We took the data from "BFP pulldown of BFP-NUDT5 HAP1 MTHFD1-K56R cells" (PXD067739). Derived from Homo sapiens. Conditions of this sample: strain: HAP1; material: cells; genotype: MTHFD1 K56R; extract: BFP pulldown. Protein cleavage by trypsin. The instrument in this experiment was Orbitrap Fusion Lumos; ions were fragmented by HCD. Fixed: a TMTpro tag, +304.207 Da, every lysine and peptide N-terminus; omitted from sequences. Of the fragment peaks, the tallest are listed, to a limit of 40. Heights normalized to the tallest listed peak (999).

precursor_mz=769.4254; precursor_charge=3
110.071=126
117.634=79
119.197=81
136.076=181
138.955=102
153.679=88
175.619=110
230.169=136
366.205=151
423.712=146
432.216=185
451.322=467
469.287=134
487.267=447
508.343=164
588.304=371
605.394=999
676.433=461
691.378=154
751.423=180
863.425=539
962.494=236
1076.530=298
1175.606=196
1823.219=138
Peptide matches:
1. GQNSGDVNVEINVAPGK (99%)
PTMs: only the fixed ones
Chemical formula: C86[13C]14H166N24[15N]4O33
Theoretical neutral mass: 2305.2523 Da
Precursor error: +0.9 ppm
Share of listed intensity explained: 57%
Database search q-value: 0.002
Protein: Keratin, type I cytoskeletal 9 (KRT9, P35527)
Protein positions: 301-317
Organism: Homo sapiens
Observed mass: 2305.254 Da
Order not shown by the fragments: G1-S4, G5-D6, E10-V13
Fragment ions:
451.32 → y1
508.34 → y2
605.39 → y3
676.43 → y4
691.38 → b4
863.43 → b6
962.49 → b7
1076.53 → b8
1175.61 → b9